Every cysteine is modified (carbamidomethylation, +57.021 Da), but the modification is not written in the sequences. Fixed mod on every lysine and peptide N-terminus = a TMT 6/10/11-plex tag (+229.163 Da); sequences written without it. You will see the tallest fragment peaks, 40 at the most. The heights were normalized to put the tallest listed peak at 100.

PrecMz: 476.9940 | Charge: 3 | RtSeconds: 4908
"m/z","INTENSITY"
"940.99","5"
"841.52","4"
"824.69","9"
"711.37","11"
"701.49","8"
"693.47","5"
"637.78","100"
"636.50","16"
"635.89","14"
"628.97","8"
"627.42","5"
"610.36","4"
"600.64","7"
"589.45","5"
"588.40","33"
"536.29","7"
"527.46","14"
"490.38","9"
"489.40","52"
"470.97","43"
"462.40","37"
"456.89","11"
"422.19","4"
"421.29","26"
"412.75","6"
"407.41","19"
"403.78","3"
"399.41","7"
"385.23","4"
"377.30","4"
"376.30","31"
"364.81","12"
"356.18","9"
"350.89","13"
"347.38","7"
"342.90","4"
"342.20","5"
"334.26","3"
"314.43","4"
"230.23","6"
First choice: RLQTLVLK
Confidence: 99%
Chemical formula: C60[13C]8H123N15[15N]2O15; Precursor error: +0.6 ppm; Explained intensity: 40%; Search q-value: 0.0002; Precursor neutral mass: 1427.960 Da
Identified fragments: {"376.30": "y(1)", "489.40": "y(2)", "588.40": "y(3)", "701.49": "y(4)", "627.42": "b(3)", "314.43": "b(3)²⁺", "364.81": "b(4)²⁺", "841.52": "b(5)", "421.29": "b(5)²⁺", "527.46": "b(7)²⁺", "456.89": "y(6)-H2O²⁺", "610.36": "b(3)-NH3", "356.18": "b(4)-NH3²⁺ or b(4)-H2O²⁺", "377.30": "y(1) M+1", "490.38": "y(2) M+1", "589.45": "y(3) M+1"}

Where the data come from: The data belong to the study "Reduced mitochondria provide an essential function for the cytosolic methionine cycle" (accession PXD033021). The analysed material came from Paratrimastix pyriformis. Experimental condition: material: cells; tmt channels: differential centrifugation subcellular fractions (LOPIT). Peptides were produced with trypsin as the protease. Measured on Orbitrap Fusion (CID). Fragments were measured at unit resolution, so match them within 0.5 m/z.